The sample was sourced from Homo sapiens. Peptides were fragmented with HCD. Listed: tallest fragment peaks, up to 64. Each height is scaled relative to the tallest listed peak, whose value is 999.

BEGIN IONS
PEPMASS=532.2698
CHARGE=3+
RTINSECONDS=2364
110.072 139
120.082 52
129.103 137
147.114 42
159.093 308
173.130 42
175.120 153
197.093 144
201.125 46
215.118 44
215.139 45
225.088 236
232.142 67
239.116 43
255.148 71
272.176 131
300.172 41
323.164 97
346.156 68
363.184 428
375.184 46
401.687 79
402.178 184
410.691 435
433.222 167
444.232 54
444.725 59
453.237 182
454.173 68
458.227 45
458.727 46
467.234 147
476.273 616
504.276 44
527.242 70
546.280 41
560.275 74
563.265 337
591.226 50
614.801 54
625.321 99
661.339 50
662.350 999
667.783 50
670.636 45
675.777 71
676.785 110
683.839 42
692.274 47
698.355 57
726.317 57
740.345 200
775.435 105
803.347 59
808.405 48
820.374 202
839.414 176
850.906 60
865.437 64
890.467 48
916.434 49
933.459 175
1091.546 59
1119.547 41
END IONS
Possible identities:
1. KTHHSNDIWIMGR (confidence 99%)
Modified residues: none
Theoretical neutral mass: 1593.7834 Da
Cleavages seen: 9 of 12
From protein: Purine nucleoside phosphorylase LACC1 (LACC1, Q8IV20)
Residues: 247-259
Measured neutral mass: 1593.788 Da
Stretches of unproven order: K1-H3, S5-N6
Matched peaks:
662.35  y5
476.27  y4
410.69  b7++
363.18  y3
159.09  imm W
820.37  b7
402.18  b7-NH3++
933.46  b8
175.12  y1
467.23  b8++
110.07  imm H
272.18  internal IW-CO
775.44  y6
323.16  y5-NH3++
401.69  b7-H2O++
560.28  b9++
346.16  y3-NH3
454.17  internal HSND
232.14  y2
803.35  b7-NH3
1091.55  y9
614.80  y10++
916.43  b8-NH3
890.47  y7
458.73  b8-NH3++
458.23  b8-H2O++
215.12  y2-NH3
504.28  b4
239.12  internal TH
546.28  y9++
300.17  internal IW
1119.55  b9